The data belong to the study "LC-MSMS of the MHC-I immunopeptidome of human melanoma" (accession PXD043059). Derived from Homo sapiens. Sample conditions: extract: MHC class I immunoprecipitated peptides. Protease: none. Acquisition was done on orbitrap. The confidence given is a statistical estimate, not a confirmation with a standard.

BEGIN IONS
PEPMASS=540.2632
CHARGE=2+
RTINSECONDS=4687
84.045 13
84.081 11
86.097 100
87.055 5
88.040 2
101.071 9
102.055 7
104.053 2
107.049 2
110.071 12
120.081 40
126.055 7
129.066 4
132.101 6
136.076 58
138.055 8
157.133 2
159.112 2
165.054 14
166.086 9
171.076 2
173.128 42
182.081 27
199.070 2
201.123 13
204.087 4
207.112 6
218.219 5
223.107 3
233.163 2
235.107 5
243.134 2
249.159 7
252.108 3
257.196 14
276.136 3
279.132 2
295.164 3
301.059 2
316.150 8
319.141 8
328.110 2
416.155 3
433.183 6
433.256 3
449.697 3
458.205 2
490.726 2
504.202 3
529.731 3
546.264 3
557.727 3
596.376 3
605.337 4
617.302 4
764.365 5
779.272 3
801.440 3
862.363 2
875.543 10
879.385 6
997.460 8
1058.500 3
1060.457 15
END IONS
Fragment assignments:
* 86.10 = Imm-L/I
* 87.06 = Imm-N
* 88.04 = Imm-D
* 110.07 = Imm-H
* 120.08 = Imm-F
* 136.08 = Imm-Y
* 173.13 = a_2
* 182.08 = y_1
* 201.12 = b_2
* 252.11 = int. NH
* 316.15 = b_3
* 319.14 = y_2
* 416.16 = y_3-NH3
* 433.18 = y_3
* 546.26 = y_4
* 617.30 = y_5
* 764.37 = y_6
* 862.36 = y_7-NH3
* 879.39 = y_7
Possible sequences:
* SLDFAINHY, secure
Modified residues: none | Elemental formula: C50H70N12O15 | Precursor mass error: +3.2 ppm | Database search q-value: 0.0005 | Protein match: [F-actin]-monooxygenase MICAL3 (MICAL3, Q7RTP6) | Position in protein: 353-361 | Protein's organism: Homo sapiens